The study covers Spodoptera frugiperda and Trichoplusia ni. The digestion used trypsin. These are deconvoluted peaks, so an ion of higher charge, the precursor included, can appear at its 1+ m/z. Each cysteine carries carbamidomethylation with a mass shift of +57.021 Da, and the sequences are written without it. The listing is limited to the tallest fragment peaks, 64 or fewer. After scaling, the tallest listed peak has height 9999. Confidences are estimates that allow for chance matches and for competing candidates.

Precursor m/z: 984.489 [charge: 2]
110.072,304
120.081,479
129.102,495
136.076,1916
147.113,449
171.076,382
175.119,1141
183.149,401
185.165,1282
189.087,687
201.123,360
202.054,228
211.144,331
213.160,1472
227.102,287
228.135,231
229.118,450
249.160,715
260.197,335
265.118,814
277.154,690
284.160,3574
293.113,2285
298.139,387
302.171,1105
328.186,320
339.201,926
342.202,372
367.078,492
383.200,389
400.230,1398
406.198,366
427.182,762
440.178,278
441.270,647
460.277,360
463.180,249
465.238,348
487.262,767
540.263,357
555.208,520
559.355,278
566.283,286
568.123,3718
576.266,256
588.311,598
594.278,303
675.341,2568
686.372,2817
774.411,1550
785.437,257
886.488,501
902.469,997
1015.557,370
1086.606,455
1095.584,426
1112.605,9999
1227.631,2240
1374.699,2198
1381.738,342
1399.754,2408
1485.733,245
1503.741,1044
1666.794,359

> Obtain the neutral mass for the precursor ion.
1966.963 Da, the result of (m/z minus 1.00728) times 2.

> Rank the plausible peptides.
STIYEFDPLQVSTSPQR (0.99)

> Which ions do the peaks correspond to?
120.08	immonium F
136.08	immonium Y
171.08	b_2-H2O
175.12	y_1
183.15	int(PL-CO)
189.09	b_2
211.14	int(PL)
228.14	int(QV)
249.16	int(IY-CO)
265.12	int(YE-CO)
277.15	int(IY)
284.16	b_3-H2O
293.11	int(YE)
302.17	b_3
339.20	int(PLQ)
383.20	y_3-NH3
400.23	y_3
406.20	int(IYE)
465.24	b_4
487.26	y_4
555.21	int(YEFD)
566.28	a_5
576.27	b_5-H2O
588.31	y_5
594.28	b_5
675.34	y_6
774.41	y_7
902.47	y_8
1015.56	y_9
1095.58	y_10-NH3
1112.61	y_10
1227.63	y_11
1374.70	y_12
1485.73	y_13-H2O
1503.74	y_13
1666.79	y_14

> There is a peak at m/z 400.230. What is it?
It is y_3 at m/z 400.230: the last 3 residues (PQR), charge 1+.

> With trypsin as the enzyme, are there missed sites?
Count: 0.

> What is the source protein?
Arf-GAP with Rho-GAP domain, ANK repeat and PH domain-containing protein 2 (LOC118266331, A0A9R0CZY9, Spodoptera frugiperda), residues 306 to 322.

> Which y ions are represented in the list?
y1, y3, y4, y5, y6, y7, y8, y9, y10, y11, y12, y13 and y14.